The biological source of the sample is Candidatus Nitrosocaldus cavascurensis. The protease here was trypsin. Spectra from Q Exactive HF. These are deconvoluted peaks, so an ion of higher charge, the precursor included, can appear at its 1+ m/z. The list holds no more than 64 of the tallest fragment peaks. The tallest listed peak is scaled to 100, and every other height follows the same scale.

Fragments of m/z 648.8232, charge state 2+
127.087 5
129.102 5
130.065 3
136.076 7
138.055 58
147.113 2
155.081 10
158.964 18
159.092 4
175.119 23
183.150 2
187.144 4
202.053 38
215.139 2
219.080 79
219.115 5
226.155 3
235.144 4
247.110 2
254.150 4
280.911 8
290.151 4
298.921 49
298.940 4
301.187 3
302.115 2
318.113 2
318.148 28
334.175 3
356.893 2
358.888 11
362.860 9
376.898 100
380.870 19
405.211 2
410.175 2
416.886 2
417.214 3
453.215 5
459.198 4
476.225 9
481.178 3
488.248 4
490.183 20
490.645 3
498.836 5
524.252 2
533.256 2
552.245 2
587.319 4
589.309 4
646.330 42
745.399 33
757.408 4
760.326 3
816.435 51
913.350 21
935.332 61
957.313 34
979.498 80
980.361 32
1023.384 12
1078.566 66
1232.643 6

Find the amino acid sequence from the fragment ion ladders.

The precursor's neutral mass is 1295.632 Da, given m/z 648.8232 and charge 2+.

y series read C-terminus first; origin at water plus a proton (19.018):
y1 175.119: +156.101 = R
y3 476.225: +301.106 = possibly D + W
y4 589.309: +113.084 = L/I
y5 646.330: +57.021 = G
y6 745.399: +99.069 = V
y7 816.435: +71.036 = A
y8 979.498: +163.063 = Y
y9 1078.566: +99.068 = V
From: last y ion; to: whole peptide (MH+); difference: 218.07 = possibly A + M(+15.99), or M + S

Take a proton (1.007) as the start and read the b series from the N-terminus:
b2 219.080: +218.073 = possibly A + M(+15.99), or M + S
b3 318.148: +99.068 = V
b5 552.245: +234.097 = possibly A + Y, or F + S, or H + P

These steps get as far as [gap 218.073]VYAVGL[gap 301.106]R, leaving the gaps open. Mass does not tell L from I, so L stands for either.

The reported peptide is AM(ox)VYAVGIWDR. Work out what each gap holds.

218.073 = AM(ox) (calculated 218.073)
301.106 = WD (calculated 301.106)
Peptide mass: 1295.633 Da (calculated).

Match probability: 99%
Identified fragments:
ion	m/z
y8	979.498
b2	219.080
y9	1078.566
y7	816.435
y5	646.330
y6	745.399
b3	318.148
y1	175.119
b2-CH4SO	155.081
y3	476.225
imm. Y	136.076
int M(ox)V-CO	219.115
y4	589.309
y3-NH3	459.198
b3-CH4SO	254.150
b5-CH4SO	488.248
imm. W	159.092
b6-CH4SO	587.319
b4-CH4SO	417.214
int VYA	334.175
int M(ox)VY	410.175
int M(ox)V	247.110
a5	524.252
b5	552.245
int WD	302.115